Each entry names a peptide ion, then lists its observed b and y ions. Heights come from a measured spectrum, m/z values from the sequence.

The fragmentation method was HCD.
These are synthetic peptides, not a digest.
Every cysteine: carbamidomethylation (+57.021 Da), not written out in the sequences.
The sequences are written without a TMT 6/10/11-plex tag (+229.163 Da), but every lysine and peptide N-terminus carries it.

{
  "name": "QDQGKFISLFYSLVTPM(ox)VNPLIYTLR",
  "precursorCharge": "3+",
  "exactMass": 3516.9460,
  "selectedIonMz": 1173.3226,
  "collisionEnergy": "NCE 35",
  "mz": [120.081, 175.119, 288.203, 358.229, 389.251, 438.271, 473.256, 508.300, 552.314, 581.835, 601.314, 638.377, 658.336, 665.398, 666.871, 681.893, 717.395, 738.435, 778.482, 811.969, 875.535, 893.501, 937.017, 989.578, 993.559, 1015.594, 1043.093, 1088.646, 1093.617, 1162.662, 1235.682, 1275.746, 1332.734, 1362.778, 1433.782, 1475.862, 1532.850, 1622.931, 1645.935, 1732.967, 1785.994, 1873.026, 1986.110],
  "intensity": [0.020, 0.060, 0.030, 0.070, 0.040, 0.010, 0.210, 0.080, 0.110, 0.160, 0.030, 0.300, 0.020, 0.040, 0.110, 0.480, 0.030, 0.640, 0.020, 0.850, 0.300, 0.590, 1.000, 0.200, 0.390, 0.050, 0.320, 0.140, 0.160, 0.070, 0.020, 0.070, 0.290, 0.040, 0.140, 0.040, 0.070, 0.030, 0.020, 0.020, 0.010, 0.010, 0.010],
  "annotation": ["imm. F", "y1", "y2", "b1", "y3", "y7^2+", "b2", "b5^2+", "y4", "b6^2+", "b3", "b7^2+", "b4", "y5", "y11^2+", "b8^2+", "y12^2+", "b9^2+", "y6", "b10^2+", "y7", "b11^2+", "b12^2+", "y8", "b13^2+", "b5", "b14^2+", "y9", "b15^2+", "b6", "y10", "b7", "y11", "b8", "y12", "b9", "y13", "b10", "y14", "y15", "b11", "b12", "b13"]
}

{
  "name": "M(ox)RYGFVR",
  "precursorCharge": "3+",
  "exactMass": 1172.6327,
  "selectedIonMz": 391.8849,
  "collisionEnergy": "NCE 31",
  "mz": [175.119, 211.132, 239.642, 267.157, 274.187, 321.174, 377.206, 399.224, 421.256, 450.734, 478.277, 500.268, 641.341, 900.460],
  "intensity": [0.510, 0.050, 0.010, 0.050, 0.260, 0.030, 0.060, 0.250, 0.280, 0.080, 1.000, 0.030, 0.310, 0.010],
  "annotation": ["y1", "y3^2+", "y4^2+", "b2^2+", "y2", "y5^2+", "b1", "y6^2+", "y3", "b5^2+", "y4", "b6^2+", "y5", "b5"]
}

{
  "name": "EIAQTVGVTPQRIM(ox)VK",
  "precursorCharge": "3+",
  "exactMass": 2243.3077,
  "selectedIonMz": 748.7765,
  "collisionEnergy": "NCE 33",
  "mz": [359.213, 376.276, 472.297, 543.334, 671.393, 772.440, 887.016, 928.530, 943.558],
  "intensity": [1.000, 0.500, 0.500, 0.500, 0.250, 0.500, 0.250, 0.250, 0.250],
  "annotation": ["b1", "y1", "b2", "b3", "b4", "b5", "y14^2+", "b7", "y15^2+"]
}